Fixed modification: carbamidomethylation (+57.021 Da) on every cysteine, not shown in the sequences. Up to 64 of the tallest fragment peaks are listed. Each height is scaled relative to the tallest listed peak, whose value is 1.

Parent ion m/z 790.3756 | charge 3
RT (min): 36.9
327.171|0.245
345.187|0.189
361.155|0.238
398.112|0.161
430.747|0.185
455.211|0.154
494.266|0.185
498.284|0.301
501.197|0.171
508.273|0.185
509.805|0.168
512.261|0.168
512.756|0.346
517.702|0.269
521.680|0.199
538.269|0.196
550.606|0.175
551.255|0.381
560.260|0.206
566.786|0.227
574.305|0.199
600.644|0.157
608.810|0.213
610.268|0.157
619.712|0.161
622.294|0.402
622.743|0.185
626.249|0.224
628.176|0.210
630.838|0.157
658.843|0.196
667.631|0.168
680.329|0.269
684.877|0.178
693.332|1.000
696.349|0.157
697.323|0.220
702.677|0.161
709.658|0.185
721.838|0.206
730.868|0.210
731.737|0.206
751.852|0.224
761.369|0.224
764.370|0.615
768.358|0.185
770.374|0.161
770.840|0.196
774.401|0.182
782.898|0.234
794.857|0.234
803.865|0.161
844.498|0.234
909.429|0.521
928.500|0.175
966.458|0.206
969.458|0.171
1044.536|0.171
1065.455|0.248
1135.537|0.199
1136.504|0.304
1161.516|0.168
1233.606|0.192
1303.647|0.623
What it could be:
1. QTGPAPELDPQVADDAAAAGMTSR	probable
Chemical formula: C97H157N29O38S
Error: +3.6 ppm
Intensity explained: 30%
Organism: Caulobacter vibrioides
Residues whose order the peaks leave open: Q1-D9, P10-V12, D14-A16, G20-R24
Marked peaks:
m/z 551.255: y5
m/z 622.294: y6
m/z 693.332: y7
m/z 764.370: y8
m/z 1065.455: y11
m/z 1136.504: y12
m/z 909.429: b9
m/z 1233.606: b12
m/z 345.187: y3-H2O
m/z 721.838: y15-H2O++
m/z 361.155: int(AGMT)
m/z 455.211: int(PELD)
m/z 508.273: int(PAPEL)

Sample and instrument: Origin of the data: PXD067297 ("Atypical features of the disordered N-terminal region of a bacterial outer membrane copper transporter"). The sample comes from Caulobacter vibrioides NA1000. Periplasmic/OM extraction with Zwittergent, FASP digestion with trypsin or trypsin/Glu-C, nanoElute C18 column, timsTOF Pro PASEF, Mascot search. Digestion of the proteins employed trypsin. MS used: timsTOF Pro.